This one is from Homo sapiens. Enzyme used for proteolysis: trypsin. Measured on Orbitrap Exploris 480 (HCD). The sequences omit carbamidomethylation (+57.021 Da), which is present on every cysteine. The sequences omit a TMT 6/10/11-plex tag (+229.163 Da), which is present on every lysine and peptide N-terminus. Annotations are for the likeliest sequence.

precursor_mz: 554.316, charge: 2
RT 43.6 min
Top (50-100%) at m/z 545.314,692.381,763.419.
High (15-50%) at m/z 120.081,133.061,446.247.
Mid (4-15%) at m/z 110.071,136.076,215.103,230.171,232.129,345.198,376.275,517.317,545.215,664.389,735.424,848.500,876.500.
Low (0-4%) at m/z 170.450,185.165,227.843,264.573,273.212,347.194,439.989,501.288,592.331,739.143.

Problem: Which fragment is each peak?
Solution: 133.061 -> y1 +N, 232.129 -> y2 +V, 345.198 -> b1 +D, 446.247 -> b2 +T, 545.314 -> b3 +V, 692.381 -> b4 +F, 763.419 -> b5 +A, 876.500 -> b6 +L, 215.103 -> y2-NH3, 517.317 -> a3, 664.389 -> a4, 735.424 -> a5, 120.081 -> Imm-F, 230.171 -> cleaved tag

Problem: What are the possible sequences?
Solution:
1. DTVFALVN (99%)

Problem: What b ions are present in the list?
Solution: b1, b2, b3, b4, b5 and b6.